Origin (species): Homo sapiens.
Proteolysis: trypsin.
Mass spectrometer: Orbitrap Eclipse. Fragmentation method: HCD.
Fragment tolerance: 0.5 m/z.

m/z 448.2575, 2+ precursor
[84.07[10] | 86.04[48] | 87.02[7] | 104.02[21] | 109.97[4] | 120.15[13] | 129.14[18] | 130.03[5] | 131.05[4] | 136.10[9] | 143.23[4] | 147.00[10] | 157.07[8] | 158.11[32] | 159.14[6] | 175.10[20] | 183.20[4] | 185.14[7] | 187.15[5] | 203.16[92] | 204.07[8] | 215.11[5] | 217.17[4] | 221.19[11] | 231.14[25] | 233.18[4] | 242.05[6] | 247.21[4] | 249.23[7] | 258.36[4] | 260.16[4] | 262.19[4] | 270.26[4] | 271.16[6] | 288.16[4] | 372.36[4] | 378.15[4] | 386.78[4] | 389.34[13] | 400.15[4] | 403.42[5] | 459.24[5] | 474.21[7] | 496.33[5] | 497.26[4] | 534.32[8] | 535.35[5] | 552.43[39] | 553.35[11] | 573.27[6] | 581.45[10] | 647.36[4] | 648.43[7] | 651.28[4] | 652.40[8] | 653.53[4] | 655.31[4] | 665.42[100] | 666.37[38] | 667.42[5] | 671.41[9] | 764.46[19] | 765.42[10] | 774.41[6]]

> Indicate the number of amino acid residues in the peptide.
The peptide has 7 residues.

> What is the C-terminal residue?
Arginine, i.e. R.

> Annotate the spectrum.
y1 +R at 175.10 | y2 +L at 288.16 | y3 +T at 389.34 | y4 +Y at 552.43 | y5 +L at 665.42 | y6 +V at 764.46 | b2 +MV at 231.14 | y1-H2O at 157.07 | y1-NH3 at 158.11 | y2-H2O at 270.26 | y2-NH3 at 271.16 | y4-H2O at 534.32 | y5-H2O at 647.36 | y5-NH3 at 648.43 | a2 at 203.16 | immonium L/I at 86.04 | immonium Y at 136.10 | y4+i at 553.35 | y5+i at 666.37 | y6+i at 765.42

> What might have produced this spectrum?
MVLYTLR
Match probability: 0.99

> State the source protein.
Natriuretic peptides B (NPPB, P16860), residues 93 to 99.

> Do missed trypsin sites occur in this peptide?
The peptide contains none.

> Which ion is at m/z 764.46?
Ion y6 is the peak at m/z 764.46: the last 6 residues (VLYTLR), charge 1+.

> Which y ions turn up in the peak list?
y1, y2, y3, y4, y5 and y6.